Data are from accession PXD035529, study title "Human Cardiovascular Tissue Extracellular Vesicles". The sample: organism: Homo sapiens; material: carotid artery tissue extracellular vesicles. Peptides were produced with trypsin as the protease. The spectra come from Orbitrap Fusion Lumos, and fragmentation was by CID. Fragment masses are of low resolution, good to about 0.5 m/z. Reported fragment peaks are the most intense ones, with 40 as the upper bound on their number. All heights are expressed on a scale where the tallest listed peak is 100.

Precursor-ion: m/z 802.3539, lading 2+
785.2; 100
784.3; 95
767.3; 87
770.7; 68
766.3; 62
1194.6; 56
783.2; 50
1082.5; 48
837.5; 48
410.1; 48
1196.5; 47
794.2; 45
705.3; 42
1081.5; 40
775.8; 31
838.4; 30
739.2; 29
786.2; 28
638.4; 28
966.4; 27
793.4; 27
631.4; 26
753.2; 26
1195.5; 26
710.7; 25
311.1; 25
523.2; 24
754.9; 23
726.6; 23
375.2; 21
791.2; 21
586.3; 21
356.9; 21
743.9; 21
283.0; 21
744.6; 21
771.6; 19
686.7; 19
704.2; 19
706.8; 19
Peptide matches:
  M(diox)FVLDEADEM(ox)LSR (confidence 90%)
Modified residues: dioxidation on M1 and oxidation on M10; Elemental formula: C66H106N16O26S2; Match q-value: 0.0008; Order not fixed by the main ion series: M1-F2, D8-E9, L11-R13
Fragment ions:
785.2; 100 (?)
784.3; 95 (?)
767.3; 87 (b6)
770.7; 68 (?)
766.3; 62 (y6)
1194.6; 56 (y10)
783.2; 50 (?)
1082.5; 48 (b9)
837.5; 48 (y7)
410.1; 48 (b3)
1196.5; 47 (?)
794.2; 45 (precursor-NH3++)
705.3; 42 (?)
1081.5; 40 (y9)
775.8; 31 (?)
838.4; 30 (?)
739.2; 29 (?)
786.2; 28 (?)
638.4; 28 (b5)
966.4; 27 (y8)
793.4; 27 (precursor-H2O++)
631.4; 26 (?)
753.2; 26 (?)
1195.5; 26 (y10 isotope)
710.7; 25 (?)
311.1; 25 (b2)
523.2; 24 (b4)
754.9; 23 (?)
726.6; 23 (?)
375.2; 21 (y3)
791.2; 21 (?)
586.3; 21 (?)
356.9; 21 (?)
743.9; 21 (?)
283.0; 21 (a2)
744.6; 21 (?)
771.6; 19 (?)
686.7; 19 (?)
704.2; 19 (?)
706.8; 19 (?)